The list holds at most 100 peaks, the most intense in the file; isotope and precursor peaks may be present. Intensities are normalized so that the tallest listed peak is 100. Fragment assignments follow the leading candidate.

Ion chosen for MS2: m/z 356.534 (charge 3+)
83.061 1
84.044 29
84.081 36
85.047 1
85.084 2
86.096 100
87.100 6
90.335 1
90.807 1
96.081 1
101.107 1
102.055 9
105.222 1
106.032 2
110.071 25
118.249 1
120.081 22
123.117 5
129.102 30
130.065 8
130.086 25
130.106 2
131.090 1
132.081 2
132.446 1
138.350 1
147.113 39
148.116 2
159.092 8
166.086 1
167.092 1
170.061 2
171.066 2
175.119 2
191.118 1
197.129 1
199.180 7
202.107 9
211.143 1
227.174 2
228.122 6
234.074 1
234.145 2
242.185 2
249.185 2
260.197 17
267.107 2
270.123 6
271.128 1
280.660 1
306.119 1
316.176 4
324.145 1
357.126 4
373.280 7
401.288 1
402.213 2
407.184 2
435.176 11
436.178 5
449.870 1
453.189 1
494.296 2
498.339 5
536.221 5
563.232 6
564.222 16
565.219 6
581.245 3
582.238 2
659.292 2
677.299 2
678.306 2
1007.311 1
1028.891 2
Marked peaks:
  147.113 y1
  260.197 y2
  373.280 y3
  453.189 b3
  129.102 y1-H2O
  130.086 y1-NH3
  242.185 y2-H2O
  435.176 b3-H2O
  564.222 b4-H2O
  677.299 b5-H2O
  102.055 a1
  199.180 int(IL-CO)
  227.174 int(IL)
  267.107 int(HE)
  324.145 int(WH)
  84.044 Imm-E-H2O
  84.081 Imm-K-NH3
  86.096 Imm-L/I
  101.107 Imm-K
  110.071 Imm-H
  159.092 Imm-W
  85.047 Imm-E-H2O 13C
  85.084 Imm-K-NH3 13C
  87.100 Imm-L/I 13C
  130.106 y1-H2O 13C
  131.090 y1-NH3 13C
  148.116 y1 13C
  436.178 b3-H2O 13C
  565.219 b4-H2O 13C
  678.306 b5-H2O 13C
Sequences that fit: {"EWHEILLK": 0.99}
PTMs: none
Monoisotopic mass: 1066.5811 Da
Explained intensity: 75%
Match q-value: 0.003
Order not shown by the fragments: E1-H3, E4-I5

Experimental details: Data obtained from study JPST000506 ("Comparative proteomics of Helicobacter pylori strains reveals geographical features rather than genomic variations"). Sample conditions: organism: Helicobacter pylori. Peptides were produced with trypsin as the protease.